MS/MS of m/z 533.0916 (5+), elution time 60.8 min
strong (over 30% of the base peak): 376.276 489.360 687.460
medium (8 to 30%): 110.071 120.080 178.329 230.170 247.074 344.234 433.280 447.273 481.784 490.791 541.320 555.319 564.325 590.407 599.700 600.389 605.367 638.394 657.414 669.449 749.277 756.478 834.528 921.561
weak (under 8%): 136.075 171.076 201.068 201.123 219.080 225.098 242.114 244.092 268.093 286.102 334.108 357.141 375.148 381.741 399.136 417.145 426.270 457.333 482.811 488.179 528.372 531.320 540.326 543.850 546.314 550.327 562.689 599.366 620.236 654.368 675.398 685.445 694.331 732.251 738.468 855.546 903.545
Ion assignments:
ion	m/z
immonium H	110.071
immonium F	120.080
a2	219.080
int(HS)	225.098
whole tag	230.170
int(NE)	244.092
b2	247.074
b3	334.108
y4 2+	344.234
int(DSTA)	375.148
y1	376.276
b4-H2O	417.145
int(VK[TMT6plex])	457.333
b5-H2O	488.179
y2	489.360
int(AVK[TMT6plex])	528.372
y3	590.407
y12 3+	605.367
b6	620.236
y13 3+	638.394
int(EAVK[TMT6plex])	657.414
y4-H2O	669.449
y4	687.460
b7-NH3	732.251
b7	749.277
y5	834.528
y6-H2O	903.545
y6	921.561
Candidate: MDSTANEVEAVK[TMT6plex]VHSFPTLK[TMT6plex] (confidence 99%)
Formula: C112[13C]8H195N27[15N]2O36S | Precursor mass error: -1.2 ppm | Explained intensity: 63% | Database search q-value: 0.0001 | Source protein: Protein disulfide-isomerase (P4HB, P07237) | Organism: Homo sapiens | Observed mass: 2660.422 Da

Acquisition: The sample derives from Homo sapiens. Cleaved with trypsin. These are HCD spectra acquired on Orbitrap Fusion Lumos.